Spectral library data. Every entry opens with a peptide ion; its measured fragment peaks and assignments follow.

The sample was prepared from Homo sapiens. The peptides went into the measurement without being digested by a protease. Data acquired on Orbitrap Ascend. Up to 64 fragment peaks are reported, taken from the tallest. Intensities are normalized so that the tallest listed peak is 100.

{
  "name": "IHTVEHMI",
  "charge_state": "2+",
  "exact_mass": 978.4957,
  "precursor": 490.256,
  "peaks": [[110.071, 43, "imm H"], [118.086, 5], [120.081, 6], [129.102, 7], [136.076, 19], [157.097, 10], [166.061, 23], [184.073, 6], [185.092, 5], [205.118, 6], [223.156, 15, "a2"], [234.124, 24], [239.114, 6, "internal HT"], [247.111, 85], [249.160, 18], [251.151, 66, "b2"], [263.142, 20, "y2"], [267.109, 6, "internal EH"], [269.107, 6, "internal HM"], [277.155, 11], [293.641, 5], [306.632, 17], [345.191, 9], [352.198, 6, "b3"], [366.179, 6, "internal VEH"], [368.167, 14], [400.203, 12, "y3"], [406.705, 6], [408.745, 7], [426.751, 40], [433.215, 7], [439.230, 7], [467.224, 28, "internal HTVE"], [481.794, 6], [488.262, 5], [529.244, 6, "y4"], [562.300, 8, "b5-H2O"], [580.310, 18, "b5"], [586.274, 6], [598.266, 25], [602.305, 6], [604.280, 35], [628.315, 9, "y5"], [631.295, 5], [661.345, 5], [689.332, 22], [699.355, 46, "b6-H2O"], [705.369, 28], [711.351, 7, "y6-H2O"], [715.352, 26], [717.369, 79, "b6"], [729.360, 77, "y6"], [732.380, 9], [733.364, 100], [753.335, 14], [755.442, 50], [795.386, 20], [830.398, 9, "b7-H2O"], [848.419, 82], [852.495, 24], [866.422, 90, "y7"], [892.435, 15], [961.493, 51], [979.487, 14]]
}
Reliability: 0.99

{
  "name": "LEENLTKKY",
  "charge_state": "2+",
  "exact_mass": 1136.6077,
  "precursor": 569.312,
  "peaks": [[110.072, 3], [110.235, 2], [112.051, 6], [117.170, 2], [118.123, 5], [120.081, 6], [129.102, 21], [136.062, 5], [136.076, 13, "imm Y"], [136.621, 2], [139.073, 2], [144.729, 2], [152.057, 10], [165.055, 5], [182.082, 6, "y1"], [184.074, 3], [191.103, 5], [195.113, 2], [215.139, 14, "a2"], [221.104, 2], [230.150, 2], [231.098, 3], [233.165, 3], [240.134, 3], [241.082, 2], [242.623, 2], [243.134, 11, "b2"], [259.093, 5], [310.177, 6, "y2"], [310.252, 2], [327.203, 3], [361.095, 2], [367.199, 3], [372.259, 9], [426.238, 3], [438.271, 3, "y3"], [444.182, 3], [448.249, 3, "y7++"], [482.170, 3], [486.206, 2], [487.781, 3], [495.250, 2], [503.765, 5, "y8-H2O++"], [523.717, 3], [551.230, 8], [551.292, 3], [560.797, 3, "precursor-NH3++"], [660.394, 3], [679.397, 6], [714.413, 4], [749.779, 3], [766.443, 4, "y6"], [793.326, 4], [807.431, 6], [808.444, 9], [871.414, 5], [876.460, 4], [877.477, 4, "y7-H2O"], [895.490, 20, "y7"], [936.534, 15], [1024.536, 7, "y8"], [1068.674, 4], [1119.582, 10], [1137.616, 100, "precursor"]]
}
Reliability: 0.99

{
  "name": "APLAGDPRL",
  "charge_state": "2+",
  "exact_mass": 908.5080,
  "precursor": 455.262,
  "peaks": [[111.044, 7], [113.060, 3], [115.061, 2], [121.065, 3], [129.102, 4], [131.071, 4], [133.086, 11], [135.034, 5], [136.062, 4], [136.076, 4], [139.076, 3], [141.102, 15, "a2"], [145.066, 3], [155.070, 13], [169.097, 5, "b2"], [175.097, 3], [177.112, 4], [183.149, 8], [195.123, 5], [199.097, 5], [199.108, 4], [211.144, 6], [213.124, 7], [221.081, 3], [240.160, 8], [243.087, 6], [243.124, 5], [247.113, 3], [254.161, 6], [261.133, 3], [272.172, 10], [273.112, 7], [282.182, 10, "b3"], [287.150, 3], [314.197, 9], [339.109, 4], [349.184, 4], [353.219, 4, "b4"], [357.120, 8], [368.230, 4, "y3-NH3"], [380.185, 4], [383.149, 4], [385.256, 100, "y3"], [385.287, 6], [389.737, 3], [419.744, 4, "y8++"], [420.243, 4], [437.088, 26], [437.126, 5], [437.177, 14], [466.164, 3], [502.023, 4], [502.302, 15], [525.267, 9, "b6"], [534.970, 4], [557.305, 6, "y5"], [581.861, 4], [599.360, 5], [628.342, 26, "y6"], [741.429, 21, "y7"], [802.809, 5], [814.637, 4], [909.443, 42]]
}
Reliability: 0.99